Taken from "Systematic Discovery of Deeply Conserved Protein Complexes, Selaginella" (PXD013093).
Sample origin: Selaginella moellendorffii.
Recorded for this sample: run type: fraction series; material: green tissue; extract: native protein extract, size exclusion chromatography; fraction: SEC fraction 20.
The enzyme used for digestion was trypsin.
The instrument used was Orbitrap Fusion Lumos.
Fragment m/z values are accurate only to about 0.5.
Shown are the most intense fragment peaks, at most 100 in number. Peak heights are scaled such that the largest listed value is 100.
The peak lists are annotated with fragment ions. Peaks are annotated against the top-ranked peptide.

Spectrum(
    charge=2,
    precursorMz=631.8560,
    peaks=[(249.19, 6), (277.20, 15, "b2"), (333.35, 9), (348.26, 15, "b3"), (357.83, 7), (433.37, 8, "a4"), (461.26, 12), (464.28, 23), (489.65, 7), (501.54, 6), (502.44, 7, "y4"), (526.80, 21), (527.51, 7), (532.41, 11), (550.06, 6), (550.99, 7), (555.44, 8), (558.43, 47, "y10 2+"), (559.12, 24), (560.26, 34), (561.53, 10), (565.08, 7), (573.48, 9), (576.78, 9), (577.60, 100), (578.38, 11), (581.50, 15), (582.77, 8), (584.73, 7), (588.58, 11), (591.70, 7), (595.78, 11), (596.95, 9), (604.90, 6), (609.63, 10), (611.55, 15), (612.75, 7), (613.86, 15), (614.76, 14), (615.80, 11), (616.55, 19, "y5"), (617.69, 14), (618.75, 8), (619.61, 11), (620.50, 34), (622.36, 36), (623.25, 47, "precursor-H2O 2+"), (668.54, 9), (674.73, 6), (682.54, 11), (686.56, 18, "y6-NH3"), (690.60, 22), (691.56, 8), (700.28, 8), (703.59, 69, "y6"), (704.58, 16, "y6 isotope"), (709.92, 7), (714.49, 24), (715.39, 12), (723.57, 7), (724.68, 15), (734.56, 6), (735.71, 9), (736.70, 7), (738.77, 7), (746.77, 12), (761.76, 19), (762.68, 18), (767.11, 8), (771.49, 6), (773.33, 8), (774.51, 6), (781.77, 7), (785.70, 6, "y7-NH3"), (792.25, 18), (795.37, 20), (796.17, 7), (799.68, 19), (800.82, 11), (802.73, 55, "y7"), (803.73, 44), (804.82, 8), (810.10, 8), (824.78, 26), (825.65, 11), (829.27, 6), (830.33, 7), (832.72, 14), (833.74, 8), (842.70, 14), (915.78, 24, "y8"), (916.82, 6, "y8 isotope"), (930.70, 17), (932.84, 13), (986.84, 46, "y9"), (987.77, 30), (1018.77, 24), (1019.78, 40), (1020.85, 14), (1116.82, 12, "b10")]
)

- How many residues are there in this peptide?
  11 residues long.

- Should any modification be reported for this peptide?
  No modification to report.

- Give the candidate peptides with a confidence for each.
  FEALVSNLIEK
Confidence in the match: 99%